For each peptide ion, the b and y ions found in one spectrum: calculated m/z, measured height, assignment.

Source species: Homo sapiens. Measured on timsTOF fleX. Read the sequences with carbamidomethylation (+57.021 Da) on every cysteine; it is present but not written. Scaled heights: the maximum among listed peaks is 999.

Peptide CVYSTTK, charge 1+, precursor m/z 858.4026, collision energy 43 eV
[349.208,488] (y(3)) | [423.170,999] (b(3)) | [436.240,772] (y(4)) |
[510.202,659] (b(4)) | [599.304,647] (y(5)) | [611.249,409] (b(5)) |
[712.297,431] (b(6))

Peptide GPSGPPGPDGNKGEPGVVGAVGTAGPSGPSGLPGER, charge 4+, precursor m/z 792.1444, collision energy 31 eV
[304.162,283] (y(2)) | [361.183,280] (y(3)) | [406.717,325] (y(8)^2) |
[435.227,272] (y(9)^2) | [458.236,482] (y(4)) | [478.743,325] (y(10)^2) |
[527.270,999] (y(11)^2) | [531.254,207] (b(12)^2) | [555.781,302] (y(12)^2) |
[624.286,321] (b(14)^2) | [628.341,268] (y(6)) | [641.823,234] (y(14)^2) |
[672.813,306] (b(15)^2) | [715.373,149] (y(7)) | [800.392,291] (b(18)^2) |
[812.426,456] (y(8)) | [864.421,138] (b(20)^2) | [869.448,371] (y(9)) |
[913.955,417] (b(21)^2) | [942.466,96] (b(22)^2) | [956.480,203] (y(10)) |
[960.003,103] (y(22)^2) | [992.990,432] (b(23)^2) | [1028.508,295] (b(24)^2) |
[1053.532,264] (y(11)) | [1057.019,352] (b(25)^2) | [1061.501,46] (b(12)) |
[1110.554,398] (y(12)) | [1149.062,241] (b(27)^2) | [1174.104,34] (y(26)^2) |
[1181.591,42] (y(13)) | [1298.125,559] (b(31)^2) | [1339.660,46] (y(15)) |
[1344.618,195] (b(15))

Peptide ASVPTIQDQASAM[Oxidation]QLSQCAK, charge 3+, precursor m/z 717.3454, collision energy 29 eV
[258.145,448] (b(3)) | [297.139,872] (y(5)^2) | [456.245,369] (b(5)) |
[491.228,999] (y(8)^2) | [506.239,248] (y(4)) | [570.263,672] (y(10)^2) |
[593.271,575] (y(5)) | [697.388,333] (b(7)) | [706.355,381] (y(6)) |
[791.353,236] (y(14)^2) | [834.414,333] (y(7)) | [940.473,260] (b(9)) |
[946.946,375] (y(17)^2) | [981.449,266] (y(8)) | [1011.511,466] (b(10)) |
[1052.486,67] (y(9)) | [1139.518,212] (y(10)) | [1210.555,266] (y(11)) |
[1338.614,61] (y(12))

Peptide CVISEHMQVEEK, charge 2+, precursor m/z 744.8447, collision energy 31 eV
[373.190,846] (b(3)) | [405.198,999] (y(3)) | [460.222,92] (b(4)) |
[504.266,469] (y(4)) | [632.325,336] (y(5)) | [726.324,754] (b(6)) |
[763.365,459] (y(6)) | [900.424,530] (y(7)) | [1029.467,520] (y(8)) |
[1116.499,520] (y(9)) | [1229.583,92] (y(10))